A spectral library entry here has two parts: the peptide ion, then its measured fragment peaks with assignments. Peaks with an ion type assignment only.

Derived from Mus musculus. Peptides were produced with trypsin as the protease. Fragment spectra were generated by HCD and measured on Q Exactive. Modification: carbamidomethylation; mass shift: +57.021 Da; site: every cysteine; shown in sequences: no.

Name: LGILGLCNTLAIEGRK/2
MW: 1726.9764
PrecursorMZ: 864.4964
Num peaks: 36
129.103 10 y1-H2O
130.087 6 y1-NH3
147.113 10 y1
171.113 5 b2
284.197 64 b3
341.219 17 internal GILG
360.236 29 y3
369.287 15 a4
397.281 8 b4
426.308 22 a5
454.303 27 b5
489.279 34 y4
539.392 15 a6
567.389 9 b6
581.308 6 y10^2
602.365 22 y5
637.846 8 y11^2
666.360 39 y12^2
673.401 32 y6
714.394 7 y13-NH3^2
722.902 76 y13^2
779.444 17 y14^2
786.485 21 y7
791.443 4 b15^2
807.953 20 y15^2
855.494 18 p-H2O^2
855.982 24 p-NH3^2
887.531 15 y8
1001.573 32 y9
1126.633 7 b11
1144.579 8 y10-NH3
1161.606 75 y10
1274.690 25 y11
1314.692 9 y12-NH3
1331.713 100 y12
1444.799 22 y13
Confidence: confident, 99%